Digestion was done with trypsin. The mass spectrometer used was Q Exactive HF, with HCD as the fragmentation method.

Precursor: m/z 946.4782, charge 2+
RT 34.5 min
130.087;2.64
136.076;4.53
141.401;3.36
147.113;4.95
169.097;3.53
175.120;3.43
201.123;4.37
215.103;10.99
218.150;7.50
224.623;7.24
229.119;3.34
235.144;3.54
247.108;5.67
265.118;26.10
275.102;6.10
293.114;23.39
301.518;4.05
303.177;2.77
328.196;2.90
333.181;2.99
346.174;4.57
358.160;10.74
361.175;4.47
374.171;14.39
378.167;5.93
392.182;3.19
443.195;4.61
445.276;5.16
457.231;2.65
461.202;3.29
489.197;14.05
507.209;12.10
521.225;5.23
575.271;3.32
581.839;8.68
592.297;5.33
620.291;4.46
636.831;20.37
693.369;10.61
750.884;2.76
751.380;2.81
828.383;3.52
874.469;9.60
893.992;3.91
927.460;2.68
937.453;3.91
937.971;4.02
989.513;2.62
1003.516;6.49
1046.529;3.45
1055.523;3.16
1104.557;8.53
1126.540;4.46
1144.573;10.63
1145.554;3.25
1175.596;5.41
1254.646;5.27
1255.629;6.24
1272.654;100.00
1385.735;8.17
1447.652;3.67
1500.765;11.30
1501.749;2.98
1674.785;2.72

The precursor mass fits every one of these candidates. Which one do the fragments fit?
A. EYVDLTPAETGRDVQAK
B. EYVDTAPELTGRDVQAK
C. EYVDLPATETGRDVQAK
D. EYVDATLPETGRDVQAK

Answer: C

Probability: 0.99
Assignments:
1272.654  y12
265.118  a2
293.114  b2
636.831  y12(2+)
374.171  b3-18
489.197  b4-18
507.209  b4
1500.765  y14
215.103  internal-VD
693.369  y13(2+)
874.469  y8
1104.557  y10
1385.735  y13
218.150  y2
1003.516  y9
1255.629  y12-17
275.102  b2-18
378.167  internal-YVD
1175.596  y11
592.297  a5
1254.646  y12-18
445.276  y4
147.113  y1
136.076  Imm-Y
620.291  b5
201.123  y2-17
937.971  precursor-17(2+)
1447.652  b13
169.097  internal-PA
229.119  internal-DL
392.182  b3
328.196  y3-18
751.380  y14(2+)+i
750.884  y14(2+)
1674.785  b15
130.087  y1-17